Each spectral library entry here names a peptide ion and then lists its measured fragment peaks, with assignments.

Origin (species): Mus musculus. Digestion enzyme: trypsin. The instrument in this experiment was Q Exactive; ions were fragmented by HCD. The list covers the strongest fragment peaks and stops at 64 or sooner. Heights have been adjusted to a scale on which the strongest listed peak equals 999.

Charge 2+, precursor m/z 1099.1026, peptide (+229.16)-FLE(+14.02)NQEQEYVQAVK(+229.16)
```
[107.0871] 17
[110.0714] 32
[120.0808] 22 = imm F
[136.0758] 72 = imm Y
[176.1597] 32
[176.3244] 16
[186.1526] 25
[188.1594] 107
[189.5469] 20
[226.0822] 19
[230.1700] 999 = cleaved tag
[257.9173] 18
[258.1080] 67 = int(E(+14.02)N)
[316.5459] 19
[331.2532] 18
[349.2431] 216 = a1
[372.9672] 16
[376.2755] 530 = y1
[377.2381] 441 = b1
[409.3022] 18
[421.1721] 21 = int(QEY)
[437.7462] 18
[462.3280] 87 = a2
[475.3435] 191 = y2
[488.9571] 17
[490.3231] 295 = b2
[546.3799] 165 = y3
[605.3837] 32 = a3
[631.3177] 20
[633.3801] 161 = b3
[656.4287] 29 = y4-H2O
[657.4144] 84 = y4-NH3
[674.4396] 120 = y4
[722.8554] 33
[747.4238] 132 = b4
[764.4510] 73
[773.5074] 72 = y5
[775.2255] 26
[777.4034] 20
[823.4131] 22
[830.1001] 20
[875.4779] 108 = b5
[879.0731] 25
[905.4848] 23
[917.6771] 20
[936.5719] 38 = y6
[955.3670] 31
[1004.5201] 39 = b6
[1047.6145] 29
[1065.6125] 30 = y7
[1091.0815] 34
[1261.6198] 72 = b8
[1422.7345] 28
[1424.6808] 41 = b9
[1428.8970] 26
[1450.7667] 27 = y10
[1536.7410] 23
[1583.8162] 29
[1873.3595] 23
[2026.0497] 24
```
Probability: 0.90